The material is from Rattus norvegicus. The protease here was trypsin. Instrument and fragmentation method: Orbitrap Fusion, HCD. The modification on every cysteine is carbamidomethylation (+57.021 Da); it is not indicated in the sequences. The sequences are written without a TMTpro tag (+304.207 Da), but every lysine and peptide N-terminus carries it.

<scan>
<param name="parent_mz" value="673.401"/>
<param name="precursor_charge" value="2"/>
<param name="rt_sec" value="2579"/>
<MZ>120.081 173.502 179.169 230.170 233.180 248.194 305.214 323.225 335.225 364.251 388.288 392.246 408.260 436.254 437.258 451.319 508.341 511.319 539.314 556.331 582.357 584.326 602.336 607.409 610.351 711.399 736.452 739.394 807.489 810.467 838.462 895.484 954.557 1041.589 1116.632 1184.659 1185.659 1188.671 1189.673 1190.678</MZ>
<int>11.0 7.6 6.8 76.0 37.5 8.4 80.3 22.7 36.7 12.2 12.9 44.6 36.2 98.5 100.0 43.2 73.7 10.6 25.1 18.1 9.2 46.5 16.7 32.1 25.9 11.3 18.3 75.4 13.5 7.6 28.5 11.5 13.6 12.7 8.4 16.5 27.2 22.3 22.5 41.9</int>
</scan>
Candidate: SFAEVGK (confident)
Modifications: only the fixed ones
Formula: C49[13C]14H102N10[15N]4O17
Calculated monoisotopic mass: 1344.7898 Da
Bonds covered: 6 of 6
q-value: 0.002
Protein: Electroneutral sodium bicarbonate exchanger 1 (Slc4a8, Q6RVG2)
Organism: Rattus norvegicus
Neutral mass: 1344.787 Da
Order not shown by the fragments: none
Interpreted peaks:
m/z 305.214: whole tag
m/z 739.394: b(4)
m/z 508.341: y(2)
m/z 392.246: b(1)
m/z 451.319: y(1)
m/z 607.409: y(3)
m/z 838.462: b(5)
m/z 610.351: b(3)
m/z 539.314: b(2)
m/z 736.452: y(4)
m/z 954.557: y(6)
m/z 807.489: y(5)
m/z 364.251: a(1)
m/z 895.484: b(6)
m/z 711.399: a(4)
m/z 120.081: imm F
m/z 511.319: a(2)
m/z 582.357: a(3)
m/z 810.467: a(5)